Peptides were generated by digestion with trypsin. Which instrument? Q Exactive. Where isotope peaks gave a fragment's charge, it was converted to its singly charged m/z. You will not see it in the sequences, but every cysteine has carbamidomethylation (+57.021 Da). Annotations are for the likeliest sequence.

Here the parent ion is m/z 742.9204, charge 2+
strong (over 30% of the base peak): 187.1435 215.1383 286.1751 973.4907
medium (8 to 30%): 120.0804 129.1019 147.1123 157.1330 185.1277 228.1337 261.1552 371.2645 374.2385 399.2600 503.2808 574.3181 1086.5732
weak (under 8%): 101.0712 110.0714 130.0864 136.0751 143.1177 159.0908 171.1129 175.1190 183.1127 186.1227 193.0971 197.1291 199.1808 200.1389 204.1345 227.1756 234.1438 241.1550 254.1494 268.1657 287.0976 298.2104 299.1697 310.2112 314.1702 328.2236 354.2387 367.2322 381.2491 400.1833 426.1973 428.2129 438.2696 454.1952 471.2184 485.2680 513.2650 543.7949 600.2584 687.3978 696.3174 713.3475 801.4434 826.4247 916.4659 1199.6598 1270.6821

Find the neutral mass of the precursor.
1483.826 Da. Working: subtract the proton mass 1.00728 from the m/z, then multiply by 2.

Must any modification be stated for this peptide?
None.

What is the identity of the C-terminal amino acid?
Lysine (K)

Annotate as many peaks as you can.
y1 +K	147.1123
y2 +G	204.1345
y3 +G	261.1552
y4 +I	374.2385
y5 +E	503.2808
y6 +A	574.3181
y7 +L	687.3978
y8 +N	801.4434
y9 +D	916.4659
y10 +G	973.4907
y11 +L	1086.5732
y11(2+)	543.7949
y12 +I	1199.6598
b2 +TL	215.1383
b3 +A	286.1751
b4 +I	399.2600
y1-18	129.1019
y1-17	130.0864
y2-18	186.1227
y5-18	485.2680
b2-18	197.1291
b3-18	268.1657
b4-18	381.2491
a2	187.1435
a4	371.2645
internal LG-28	143.1177
internal LA-28	157.1330
internal LG	171.1129
internal LA	185.1277
internal IL-28	199.1808
internal NL-28	200.1389
internal IL	227.1756
internal NL	228.1337
internal GDN	287.0976
internal LAI	298.2104
internal NLA	299.1697
internal LAE	314.1702
internal LGDN	400.1833
internal NLAE	428.2129

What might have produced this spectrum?
TLAILGDNLAEIGGK
Confidence: 0.99
Competing matches: none in contention

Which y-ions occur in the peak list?
y1, y2, y3, y4, y5, y6, y7, y8, y9, y10, y11 and y12.

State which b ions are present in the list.
b2, b3 and b4.

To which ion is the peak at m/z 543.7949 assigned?
m/z 543.7949 = y11(2+); the last 11 residues (LGDNLAEIGGK), charge 2+.